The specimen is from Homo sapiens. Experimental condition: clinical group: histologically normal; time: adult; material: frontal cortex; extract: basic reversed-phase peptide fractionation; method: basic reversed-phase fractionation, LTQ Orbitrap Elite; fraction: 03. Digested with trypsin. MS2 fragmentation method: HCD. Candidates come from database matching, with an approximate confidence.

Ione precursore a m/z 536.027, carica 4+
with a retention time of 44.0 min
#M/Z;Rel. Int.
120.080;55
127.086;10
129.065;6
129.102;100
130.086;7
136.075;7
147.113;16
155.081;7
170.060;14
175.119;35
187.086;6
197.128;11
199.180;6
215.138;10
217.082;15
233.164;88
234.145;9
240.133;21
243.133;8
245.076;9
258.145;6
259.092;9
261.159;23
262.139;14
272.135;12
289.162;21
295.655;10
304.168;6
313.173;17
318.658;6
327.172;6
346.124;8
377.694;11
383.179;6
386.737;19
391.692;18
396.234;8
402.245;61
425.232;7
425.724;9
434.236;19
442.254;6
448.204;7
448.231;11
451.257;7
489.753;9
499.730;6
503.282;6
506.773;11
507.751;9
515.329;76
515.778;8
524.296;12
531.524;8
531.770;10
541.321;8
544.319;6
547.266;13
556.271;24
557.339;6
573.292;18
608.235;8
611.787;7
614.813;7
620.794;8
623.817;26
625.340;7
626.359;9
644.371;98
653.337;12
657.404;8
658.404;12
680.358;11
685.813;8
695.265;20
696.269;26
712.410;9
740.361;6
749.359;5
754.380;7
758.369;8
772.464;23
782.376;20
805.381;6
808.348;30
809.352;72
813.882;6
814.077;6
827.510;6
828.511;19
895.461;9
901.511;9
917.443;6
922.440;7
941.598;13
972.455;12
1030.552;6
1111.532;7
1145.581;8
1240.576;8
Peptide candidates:
1) (pyro)-QRKQEELTDEEKEIINR (0.99)
Molecular formula: C89H149N27O34; Explained intensity: 51%; Source protein: Rabphilin-3A (RPH3A, Q9Y2J0); Protein positions: 44-60; Precursor neutral mass: 2140.079 Da
Annotation: {"175.12": "y1", "197.13": "internal LT-H2O", "215.14": "internal LT", "217.08": "internal TD", "240.13": "internal EK-H2O", "243.13": "internal EL", "245.08": "internal DE", "258.15": "internal EK", "259.09": "internal EE", "272.14": "y2-NH3", "289.16": "y2", "318.66": "b5-NH3²⁺", "327.17": "b5²⁺", "346.12": "internal TDE", "383.18": "b6-NH3²⁺", "386.74": "y6²⁺", "391.69": "b6²⁺", "396.23": "b3", "402.25": "y3", "442.25": "y7-H2O²⁺", "448.23": "b7²⁺", "451.26": "y7²⁺", "489.75": "b8-H2O²⁺", "506.77": "y8-H2O²⁺", "515.33": "y4", "515.78": "y8²⁺", "524.30": "b4", "531.52": "parent-H2O⁴⁺", "531.77": "parent-NH3⁴⁺", "547.27": "b9-H2O²⁺", "556.27": "b9²⁺", "573.29": "y9²⁺", "611.79": "b10-H2O²⁺", "614.81": "y10-H2O²⁺", "620.79": "b10²⁺", "623.82": "y10²⁺", "625.34": "a5", "626.36": "y5-H2O", "644.37": "y5", "653.34": "b5", "680.36": "y11²⁺", "740.36": "b12-H2O²⁺", "749.36": "b12²⁺", "754.38": "a6", "772.46": "y6", "782.38": "b6", "813.88": "b13²⁺", "895.46": "b7", "901.51": "y7", "1030.55": "y8", "1111.53": "b9", "1145.58": "y9", "1240.58": "b10"}